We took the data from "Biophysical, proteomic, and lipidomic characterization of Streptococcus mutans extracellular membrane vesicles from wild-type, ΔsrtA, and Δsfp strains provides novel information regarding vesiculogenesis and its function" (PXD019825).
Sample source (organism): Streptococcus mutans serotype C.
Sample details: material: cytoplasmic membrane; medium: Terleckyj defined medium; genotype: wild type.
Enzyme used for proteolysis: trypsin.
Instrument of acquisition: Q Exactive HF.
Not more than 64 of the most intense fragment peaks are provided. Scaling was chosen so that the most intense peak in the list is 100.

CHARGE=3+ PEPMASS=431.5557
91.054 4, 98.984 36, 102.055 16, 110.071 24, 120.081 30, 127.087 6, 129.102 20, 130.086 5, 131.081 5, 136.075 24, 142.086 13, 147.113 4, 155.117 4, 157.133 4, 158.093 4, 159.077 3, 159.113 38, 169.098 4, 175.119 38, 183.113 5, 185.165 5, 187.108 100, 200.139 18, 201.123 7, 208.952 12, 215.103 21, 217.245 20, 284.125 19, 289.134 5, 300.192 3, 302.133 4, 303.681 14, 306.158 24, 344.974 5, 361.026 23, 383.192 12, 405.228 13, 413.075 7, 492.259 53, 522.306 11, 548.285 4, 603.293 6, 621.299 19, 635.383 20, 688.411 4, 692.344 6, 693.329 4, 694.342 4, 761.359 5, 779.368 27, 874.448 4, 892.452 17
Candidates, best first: {"DVSVLSAESVMR": "99%"}
Chemical formula: C53H93N15O20S | Monoisotopic mass: 1291.6442 Da | Error: +0.8 ppm | Explained intensity: 53% | From protein: D-alanine--D-alanine ligase (ddl, P95803) | Protein positions: 18-29 | Residues whose order the peaks leave open: D1-V2
Fragment matches:
102.055 → imm(E)
131.081 → int SA-28
158.093 → y1-17
159.077 → int SA
175.119 → y1
183.113 → int LS-18
187.108 → a2
201.123 → int LS
215.103 → b2
284.125 → b3-18
289.134 → y2-17
300.192 → int SVL
302.133 → b3
306.158 → y2
383.192 → b4-18
405.228 → y3
492.259 → y4
603.293 → y5-18
621.299 → y5
692.344 → y6
761.359 → y7-18
779.368 → y7
874.448 → y8-18
892.452 → y8